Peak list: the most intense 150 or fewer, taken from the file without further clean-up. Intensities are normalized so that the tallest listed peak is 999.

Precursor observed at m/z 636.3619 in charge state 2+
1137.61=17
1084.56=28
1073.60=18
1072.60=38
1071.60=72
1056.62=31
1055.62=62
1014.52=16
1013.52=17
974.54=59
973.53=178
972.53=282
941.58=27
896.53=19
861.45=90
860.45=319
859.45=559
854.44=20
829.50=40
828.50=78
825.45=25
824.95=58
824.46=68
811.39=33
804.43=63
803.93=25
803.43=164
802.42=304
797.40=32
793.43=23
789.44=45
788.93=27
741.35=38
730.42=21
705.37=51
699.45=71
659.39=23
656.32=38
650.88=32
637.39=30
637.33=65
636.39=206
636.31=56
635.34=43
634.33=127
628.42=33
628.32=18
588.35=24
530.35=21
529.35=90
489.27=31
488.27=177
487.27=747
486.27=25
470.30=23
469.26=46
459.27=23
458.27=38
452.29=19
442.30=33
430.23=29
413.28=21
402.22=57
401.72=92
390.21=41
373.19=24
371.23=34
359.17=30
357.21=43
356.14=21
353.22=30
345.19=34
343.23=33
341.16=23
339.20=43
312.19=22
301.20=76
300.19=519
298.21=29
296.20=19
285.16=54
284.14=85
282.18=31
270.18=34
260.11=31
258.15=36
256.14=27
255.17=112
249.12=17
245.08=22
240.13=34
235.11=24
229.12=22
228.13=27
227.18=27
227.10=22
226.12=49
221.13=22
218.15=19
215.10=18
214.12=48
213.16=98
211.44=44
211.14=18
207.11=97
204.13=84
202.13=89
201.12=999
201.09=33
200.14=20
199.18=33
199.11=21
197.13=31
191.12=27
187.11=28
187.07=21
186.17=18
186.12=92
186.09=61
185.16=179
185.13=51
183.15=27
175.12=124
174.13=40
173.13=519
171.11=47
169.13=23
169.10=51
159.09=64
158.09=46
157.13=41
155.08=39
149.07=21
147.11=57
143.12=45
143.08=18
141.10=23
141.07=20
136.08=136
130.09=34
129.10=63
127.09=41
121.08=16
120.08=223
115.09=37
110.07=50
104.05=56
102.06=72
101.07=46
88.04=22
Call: SLVLGPAFPWGK
Match probability: 0.99
Other contenders: none
Mods: none; Calculated monoisotopic mass: 1270.7074 Da; Precursor error: +1.5 ppm; Explained intensity: 68%; Protein match: DctP family TRAP transporter solute-binding subunit (H16_A1328, Q0KC03); Protein positions: 36-47; Species: Cupriavidus necator; Observed mass: 1270.709 Da; Cleavage: one end was not made by the enzyme; Order not fixed by the main ion series: S1-L2
Interpreted peaks: 120.08 imm. F, 121.08 imm. F M+1, 127.09 internal GP-28, 129.10 y1-18, 130.09 y1-17, 141.10 internal PA-28, 143.12 internal LG-28, 147.11 y1, 155.08 internal GP, 159.09 imm. W, 169.10 internal PA, 171.11 internal LG, 173.13 a2, 174.13 a2 M+1, 185.16 internal LV-28, 186.12 y2-18, 186.17 internal LV-28 M+1, 187.11 y2-17, 201.12 b2, 202.13 b2 M+1, 204.13 y2, 213.16 internal LV, 226.12 internal GPA, 256.14 internal PW-28, 270.18 internal VLG, 282.18 b3-18, 284.14 internal PW, 300.19 b3, 301.20 b3 M+1, 339.20 internal LGPA, 341.16 internal PWG, 373.19 y3-17, 390.21 y3, 401.72 y7^2, 402.22 y7^2 M+1, 413.28 b4, 430.23 y8^2, 442.30 a5, 452.29 b5-18, 469.26 y4-18, 470.30 b5, 487.27 y4, 488.27 y4 M+1, 489.27 y4 M+2, 634.33 y5, 635.34 y5 M+1, 656.32 internal PAFPWG, 705.37 y6, 802.42 y7, 803.43 y7 M+1, 804.43 y7 M+2, 859.45 y8, 860.45 y8 M+1, 861.45 y8 M+2, 972.53 y9, 973.53 y9 M+1, 974.54 y9 M+2, 1071.60 y10, 1072.60 y10 M+1, 1073.60 y10 M+2

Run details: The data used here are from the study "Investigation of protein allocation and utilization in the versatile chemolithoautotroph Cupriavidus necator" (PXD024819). Species: Cupriavidus necator H16. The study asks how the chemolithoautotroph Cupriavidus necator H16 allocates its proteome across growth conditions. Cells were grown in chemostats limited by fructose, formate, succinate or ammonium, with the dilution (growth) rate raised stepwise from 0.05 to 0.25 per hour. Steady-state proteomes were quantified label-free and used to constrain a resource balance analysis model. Recorded for this sample: strain: H16 (DSM 428); genome: GCA_000009285.2; material: whole cells; setting: chemostat steady state; medium: minimal medium, ammonium limitation (fructose carbon source); dilution rate: 0.25 per hour. Proteolysis: trypsin. Spectra were recorded on Q Exactive HF using HCD fragmentation.